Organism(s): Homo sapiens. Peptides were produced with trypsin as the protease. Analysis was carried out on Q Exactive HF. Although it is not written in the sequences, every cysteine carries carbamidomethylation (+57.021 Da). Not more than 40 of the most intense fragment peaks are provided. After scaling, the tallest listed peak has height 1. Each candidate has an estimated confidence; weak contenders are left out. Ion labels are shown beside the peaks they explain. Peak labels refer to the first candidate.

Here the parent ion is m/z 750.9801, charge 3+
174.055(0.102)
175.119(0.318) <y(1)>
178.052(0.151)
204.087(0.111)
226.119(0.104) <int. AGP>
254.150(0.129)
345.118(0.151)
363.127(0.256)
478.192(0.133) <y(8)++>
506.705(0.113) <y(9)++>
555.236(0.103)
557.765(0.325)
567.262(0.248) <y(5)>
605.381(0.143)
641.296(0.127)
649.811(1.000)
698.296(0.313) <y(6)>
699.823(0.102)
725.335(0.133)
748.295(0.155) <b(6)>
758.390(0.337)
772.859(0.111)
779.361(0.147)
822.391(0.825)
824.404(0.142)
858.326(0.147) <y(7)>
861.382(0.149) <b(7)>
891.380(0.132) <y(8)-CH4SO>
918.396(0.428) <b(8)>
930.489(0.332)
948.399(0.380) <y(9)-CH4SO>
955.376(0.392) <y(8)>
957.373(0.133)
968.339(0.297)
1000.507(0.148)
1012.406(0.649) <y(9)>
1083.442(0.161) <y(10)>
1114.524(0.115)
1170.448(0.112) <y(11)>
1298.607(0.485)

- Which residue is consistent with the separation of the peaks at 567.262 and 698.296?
  Peak-to-peak difference 131.034; matches methionine (M), residue mass 131.040.

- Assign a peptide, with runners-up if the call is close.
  {"KEDSCQLGYSAGPCMGM[Oxidation]TSR": 0.98}

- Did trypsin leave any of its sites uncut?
  Missed cleavage count: 1; located after K1.

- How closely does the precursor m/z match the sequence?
  Expected m/z 750.9797; deviation +0.5 ppm.

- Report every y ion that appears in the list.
  y1, y5, y6, y7, y8, y9, y10 and y11.